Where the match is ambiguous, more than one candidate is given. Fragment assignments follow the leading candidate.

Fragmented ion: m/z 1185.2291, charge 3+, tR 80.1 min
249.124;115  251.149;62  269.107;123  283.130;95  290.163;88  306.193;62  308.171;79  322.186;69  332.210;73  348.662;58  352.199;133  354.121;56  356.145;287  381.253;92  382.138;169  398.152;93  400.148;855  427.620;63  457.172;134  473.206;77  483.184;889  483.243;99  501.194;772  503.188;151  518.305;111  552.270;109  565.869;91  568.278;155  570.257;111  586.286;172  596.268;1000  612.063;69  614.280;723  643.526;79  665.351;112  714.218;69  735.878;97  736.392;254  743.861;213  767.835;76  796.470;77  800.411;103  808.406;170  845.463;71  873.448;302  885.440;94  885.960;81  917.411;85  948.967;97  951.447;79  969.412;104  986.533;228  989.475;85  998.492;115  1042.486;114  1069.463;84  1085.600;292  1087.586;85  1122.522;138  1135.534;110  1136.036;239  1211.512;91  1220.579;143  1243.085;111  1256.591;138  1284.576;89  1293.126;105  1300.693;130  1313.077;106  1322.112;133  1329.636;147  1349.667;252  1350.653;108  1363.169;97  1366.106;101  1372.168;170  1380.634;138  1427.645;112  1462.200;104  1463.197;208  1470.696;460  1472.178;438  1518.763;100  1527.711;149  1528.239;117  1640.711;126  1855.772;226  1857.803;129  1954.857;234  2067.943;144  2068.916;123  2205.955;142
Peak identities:
283.130: y2 +TY
808.406: y7
1380.634: y12
1640.711: y14 +ME
1855.772: y16 +SQ
1954.857: y17 +V
2067.943: y18 +I
1293.126: y23^2+
1470.696: y26^2+ +PEE
400.148: b3 +MMH
501.194: b4 +T
614.280: b5 +I
969.412: b8 +PEE
1349.667: b12
743.861: b13^2+ +H
800.411: b14^2+ +I
1462.200: y26-NH3^2+
382.138: b3-H2O
483.184: b4-H2O
596.268: b5-H2O
948.967: b17-NH3^2+
1135.534: b20-H2O^2+
1136.036: b20-NH3^2+
586.286: a5
249.124: internal FT
251.149: internal HI
269.107: internal MH
308.171: internal HVA
322.186: internal LAH
352.199: internal HTI
356.145: internal PEE
503.188: internal QMEN
518.305: internal PVLAH
552.270: internal PEEPV
665.351: internal PEEPVL
Peptide call: MMHTIPEEPVLAHIVSQMENESNQHVAAFTY
How sure: very likely
Could also be: none close
Calculated mass: 3552.6476 Da | Error: +5.0 ppm | Matched intensity: 56% | Backbone bonds with an ion: 12 of 30 | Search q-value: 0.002 | Observed mass: 3552.665 Da | Residues whose order the peaks leave open: M1-H3, P6-E8, P9-A12, S16-Q17, M18-E19, N20-Q24, H25-F29, T30-Y31

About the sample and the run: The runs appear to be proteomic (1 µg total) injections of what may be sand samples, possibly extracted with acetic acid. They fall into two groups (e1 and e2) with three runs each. Digested with trypsin. The fragmentation method was HCD.